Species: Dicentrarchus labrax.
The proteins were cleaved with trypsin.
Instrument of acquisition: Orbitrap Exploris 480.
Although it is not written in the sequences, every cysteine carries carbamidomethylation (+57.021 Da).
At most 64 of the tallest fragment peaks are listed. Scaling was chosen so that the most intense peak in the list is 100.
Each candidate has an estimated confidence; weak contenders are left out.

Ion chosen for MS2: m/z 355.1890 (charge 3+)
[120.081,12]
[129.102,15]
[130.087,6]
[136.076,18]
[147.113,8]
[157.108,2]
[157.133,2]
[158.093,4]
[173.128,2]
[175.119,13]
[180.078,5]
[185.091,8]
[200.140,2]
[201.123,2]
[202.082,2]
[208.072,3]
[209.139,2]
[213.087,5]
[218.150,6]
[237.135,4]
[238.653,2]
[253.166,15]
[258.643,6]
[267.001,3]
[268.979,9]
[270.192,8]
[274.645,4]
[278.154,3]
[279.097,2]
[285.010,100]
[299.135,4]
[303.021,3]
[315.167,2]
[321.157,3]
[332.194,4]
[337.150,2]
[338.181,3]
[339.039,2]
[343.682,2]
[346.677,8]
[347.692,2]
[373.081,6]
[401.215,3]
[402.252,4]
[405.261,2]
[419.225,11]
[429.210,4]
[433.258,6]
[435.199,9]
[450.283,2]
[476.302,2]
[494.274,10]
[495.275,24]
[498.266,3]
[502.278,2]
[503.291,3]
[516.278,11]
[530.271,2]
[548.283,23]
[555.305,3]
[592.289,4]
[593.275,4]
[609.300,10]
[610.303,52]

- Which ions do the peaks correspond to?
  147.11 y(1) +K; 218.15 y(2) +A; 332.19 y(3) +N; 419.23 y(4) +S; 516.28 y(5) +P; 258.64 y(5)^2+; 270.19 b(2) +LR; 433.26 b(3) +Y; 548.28 b(4) +D; 274.65 b(4)^2+; 129.10 y(1)-18; 130.09 y(1)-17; 200.14 y(2)-18; 201.12 y(2)-17; 315.17 y(3)-17; 401.22 y(4)-18; 498.27 y(5)-18; 253.17 b(2)-17; 530.27 b(4)-18; 405.26 a(3); 299.14 int(PSN); 435.20 int(RYD); 136.08 imm(Y)

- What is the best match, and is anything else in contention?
  LRYDPSNAK [0.99]

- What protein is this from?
  Carbonic anhydrase (cahz, A0A8P4KG53), residues 49 to 57.

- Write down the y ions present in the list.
  y1, y2, y3, y4 and y5.

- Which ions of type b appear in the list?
  b2, b3 and b4.